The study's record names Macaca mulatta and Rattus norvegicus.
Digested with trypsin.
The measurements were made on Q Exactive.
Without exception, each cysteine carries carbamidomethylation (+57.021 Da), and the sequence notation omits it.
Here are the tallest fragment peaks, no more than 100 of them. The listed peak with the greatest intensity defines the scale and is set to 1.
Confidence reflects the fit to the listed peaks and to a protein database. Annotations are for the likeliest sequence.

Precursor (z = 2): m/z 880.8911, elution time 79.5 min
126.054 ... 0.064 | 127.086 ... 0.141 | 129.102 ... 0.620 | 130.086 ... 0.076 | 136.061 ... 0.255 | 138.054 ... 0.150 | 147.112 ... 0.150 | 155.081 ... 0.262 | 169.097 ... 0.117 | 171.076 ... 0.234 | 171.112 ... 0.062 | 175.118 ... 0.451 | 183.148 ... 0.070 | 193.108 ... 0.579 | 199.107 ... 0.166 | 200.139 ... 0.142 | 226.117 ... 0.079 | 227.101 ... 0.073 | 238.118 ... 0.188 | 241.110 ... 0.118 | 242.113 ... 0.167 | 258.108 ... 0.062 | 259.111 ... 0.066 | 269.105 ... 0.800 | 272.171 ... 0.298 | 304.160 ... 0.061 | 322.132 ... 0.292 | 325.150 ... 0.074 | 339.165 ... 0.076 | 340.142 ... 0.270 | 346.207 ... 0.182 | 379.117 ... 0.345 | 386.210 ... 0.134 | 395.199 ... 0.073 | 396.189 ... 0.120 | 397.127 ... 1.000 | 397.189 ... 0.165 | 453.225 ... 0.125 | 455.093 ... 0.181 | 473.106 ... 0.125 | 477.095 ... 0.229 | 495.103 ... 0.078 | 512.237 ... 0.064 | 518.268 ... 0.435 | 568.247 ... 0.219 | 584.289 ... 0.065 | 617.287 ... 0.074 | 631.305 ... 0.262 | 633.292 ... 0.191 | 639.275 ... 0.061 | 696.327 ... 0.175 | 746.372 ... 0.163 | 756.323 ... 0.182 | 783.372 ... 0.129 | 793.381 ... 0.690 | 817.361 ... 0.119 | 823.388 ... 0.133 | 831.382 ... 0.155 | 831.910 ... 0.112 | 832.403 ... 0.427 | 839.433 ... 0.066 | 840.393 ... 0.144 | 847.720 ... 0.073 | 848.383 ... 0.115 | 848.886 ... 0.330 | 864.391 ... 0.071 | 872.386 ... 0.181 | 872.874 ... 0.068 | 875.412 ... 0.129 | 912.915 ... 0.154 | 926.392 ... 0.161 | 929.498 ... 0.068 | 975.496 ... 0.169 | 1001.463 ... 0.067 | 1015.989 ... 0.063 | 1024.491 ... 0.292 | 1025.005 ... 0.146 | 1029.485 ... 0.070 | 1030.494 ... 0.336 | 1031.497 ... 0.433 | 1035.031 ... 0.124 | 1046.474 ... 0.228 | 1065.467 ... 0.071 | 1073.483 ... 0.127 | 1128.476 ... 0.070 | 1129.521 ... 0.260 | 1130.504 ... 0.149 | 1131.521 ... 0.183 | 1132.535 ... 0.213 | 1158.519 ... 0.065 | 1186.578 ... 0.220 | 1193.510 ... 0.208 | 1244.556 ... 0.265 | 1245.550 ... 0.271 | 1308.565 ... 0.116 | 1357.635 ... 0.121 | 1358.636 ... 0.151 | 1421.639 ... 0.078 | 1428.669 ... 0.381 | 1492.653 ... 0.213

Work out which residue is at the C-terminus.
R (arginine).

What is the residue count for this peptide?
15 residues long.

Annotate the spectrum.
175.118  y1
241.110  a2
269.105  b2
322.132  b3-H2O
340.142  b3
453.225  b4
518.268  y4
568.247  b5
633.292  y5
746.372  y6
848.886  parent-CH4SO 2+
872.386  parent-NH3 2+
875.412  y7
1046.474  y9
1128.476  b10
1129.521  y10-CH4SO
1193.510  y10
1308.565  y11
1357.635  y12-CH4SO
1358.636  y12-CH4SO isotope
1421.639  y12
1428.669  y13-CH4SO
1492.653  y13

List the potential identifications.
HMALDM(ox)GNEIDTQNR
Confidence: 0.99